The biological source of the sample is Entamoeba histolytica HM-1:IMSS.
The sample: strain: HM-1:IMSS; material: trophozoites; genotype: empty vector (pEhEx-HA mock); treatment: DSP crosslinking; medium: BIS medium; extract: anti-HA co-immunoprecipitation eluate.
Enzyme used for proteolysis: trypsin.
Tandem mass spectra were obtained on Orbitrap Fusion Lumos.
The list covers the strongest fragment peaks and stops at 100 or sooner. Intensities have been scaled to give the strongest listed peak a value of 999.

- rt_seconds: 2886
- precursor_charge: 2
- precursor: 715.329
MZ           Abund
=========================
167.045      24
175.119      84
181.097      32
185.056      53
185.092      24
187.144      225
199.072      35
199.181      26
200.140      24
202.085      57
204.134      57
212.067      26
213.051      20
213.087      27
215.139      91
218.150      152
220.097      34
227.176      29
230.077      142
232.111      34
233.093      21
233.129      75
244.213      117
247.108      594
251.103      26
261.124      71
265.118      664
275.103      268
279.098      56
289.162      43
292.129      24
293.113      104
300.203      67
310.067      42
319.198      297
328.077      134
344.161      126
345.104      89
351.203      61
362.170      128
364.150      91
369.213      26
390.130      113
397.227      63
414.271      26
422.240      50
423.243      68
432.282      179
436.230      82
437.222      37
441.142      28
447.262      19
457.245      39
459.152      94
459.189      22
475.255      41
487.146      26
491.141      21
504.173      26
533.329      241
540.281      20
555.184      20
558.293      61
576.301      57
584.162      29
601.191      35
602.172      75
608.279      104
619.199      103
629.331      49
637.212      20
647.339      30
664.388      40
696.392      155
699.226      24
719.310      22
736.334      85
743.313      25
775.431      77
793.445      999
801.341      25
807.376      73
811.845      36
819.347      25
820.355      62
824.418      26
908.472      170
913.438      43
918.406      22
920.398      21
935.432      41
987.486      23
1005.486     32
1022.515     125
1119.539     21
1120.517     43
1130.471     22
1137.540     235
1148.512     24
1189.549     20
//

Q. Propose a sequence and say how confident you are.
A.
* EYDNDPYTLTAK (99%)

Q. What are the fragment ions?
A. int DP-CO 185.09 | int TL-CO 187.14 | y2-H2O 200.14 | int DP 213.09 | int TL 215.14 | y2 218.15 | int DN 230.08 | int PY-CO 233.13 | int YD-CO 251.10 | int PY 261.12 | a2 265.12 | b2-H2O 275.10 | int YD 279.10 | b2 293.11 | y3 319.20 | int PYT-H2O 344.16 | int DND 345.10 | int PYT 362.17 | b3-H2O 390.13 | y7(2+) 397.23 | y4-H2O 414.27 | y4 432.28 | int PYTL 475.26 | b4-H2O 504.17 | y5 533.33 | int PYTLT 576.30 | b5-H2O 619.20 | b5 637.21 | int PYTLTA 647.34 | y6 696.39 | y7-H2O 775.43 | y7 793.45 | y8 908.47 | y9-NH3 1005.49 | y9 1022.52 | y10-H2O 1119.54 | y10-NH3 1120.52 | y10 1137.54

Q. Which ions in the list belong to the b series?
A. b2 and b5.

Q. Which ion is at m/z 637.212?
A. That peak, m/z 637.212, is b5: the first 5 residues (EYDND), charge 1+.